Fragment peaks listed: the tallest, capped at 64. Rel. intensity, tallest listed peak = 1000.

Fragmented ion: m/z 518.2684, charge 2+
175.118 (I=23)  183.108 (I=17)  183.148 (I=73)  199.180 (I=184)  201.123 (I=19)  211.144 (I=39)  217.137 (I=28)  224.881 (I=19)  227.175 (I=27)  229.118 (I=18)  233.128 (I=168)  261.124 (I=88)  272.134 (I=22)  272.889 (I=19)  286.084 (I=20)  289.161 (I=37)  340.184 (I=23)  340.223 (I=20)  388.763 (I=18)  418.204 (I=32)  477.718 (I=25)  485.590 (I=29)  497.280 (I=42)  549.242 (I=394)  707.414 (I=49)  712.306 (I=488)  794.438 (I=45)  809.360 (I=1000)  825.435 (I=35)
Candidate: LLPYMENR - almost certain
PTMs: none
Formula: C46H74N12O13S
Explained intensity: 86%
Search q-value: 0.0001
Protein's organism: Homo sapiens
Specificity: one end was not made by the enzyme
Order taken from the database: none
Peak assignments: 175.118: y1 | 289.161: y2 | 418.204: y3 | 549.242: y4 | 712.306: y5 | 809.360: y6 | 227.175: b2 | 272.134: y2-NH3 | 199.180: a2 | 183.148: int(LP-CO) | 211.144: int(LP) | 233.128: int(PY-CO) | 261.124: int(PY)

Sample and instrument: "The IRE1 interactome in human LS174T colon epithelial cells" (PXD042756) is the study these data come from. Sample organism: Homo sapiens. Experimental condition: strain: LS174T; material: colon epithelial cell line. The digestion used trypsin. Instrument for these spectra: Q Exactive. The software merged each recognised isotope cluster into one peak at charge 1.